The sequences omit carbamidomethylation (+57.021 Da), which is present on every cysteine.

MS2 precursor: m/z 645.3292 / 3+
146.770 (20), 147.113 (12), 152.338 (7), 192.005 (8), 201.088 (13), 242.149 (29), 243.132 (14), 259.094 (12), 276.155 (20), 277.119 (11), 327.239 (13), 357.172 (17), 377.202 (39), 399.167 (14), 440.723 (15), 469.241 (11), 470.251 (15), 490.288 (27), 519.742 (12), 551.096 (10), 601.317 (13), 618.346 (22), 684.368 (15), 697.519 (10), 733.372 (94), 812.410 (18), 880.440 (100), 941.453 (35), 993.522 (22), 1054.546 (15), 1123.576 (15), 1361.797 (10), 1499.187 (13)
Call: AGLIEQAEELFDQITEK
Est. probability: 99%
Modified residues: none
Molecular formula: C85H136N20O31
Theoretical neutral mass: 1932.9680 Da
Precursor error: -1.2 ppm
Bonds covered: 10 of 16
Precursor neutral mass: 1932.966 Da
Residues the ladder does not order: A1-L3, I4-E8
Marked peaks:
146.770 20 ?
147.113 12 y1
152.338 7 ?
192.005 8 ?
201.088 13 int. AE
242.149 29 b3
243.132 14 int. IE
259.094 12 int. EE
276.155 20 y2
277.119 11 ?
327.239 13 ?
357.172 17 ?
377.202 39 y3
399.167 14 ?
440.723 15 y7++
469.241 11 ?
470.251 15 ?
490.288 27 y4
519.742 12 ?
551.096 10 ?
601.317 13 y5-NH3
618.346 22 y5
684.368 15 ?
697.519 10 ?
733.372 94 y6
812.410 18 b8
880.440 100 y7
941.453 35 b9
993.522 22 y8
1054.546 15 b10
1123.576 15 ?
1361.797 10 ?
1499.187 13 ?

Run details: The sample was sourced from Arabidopsis thaliana. The digesting enzyme was trypsin.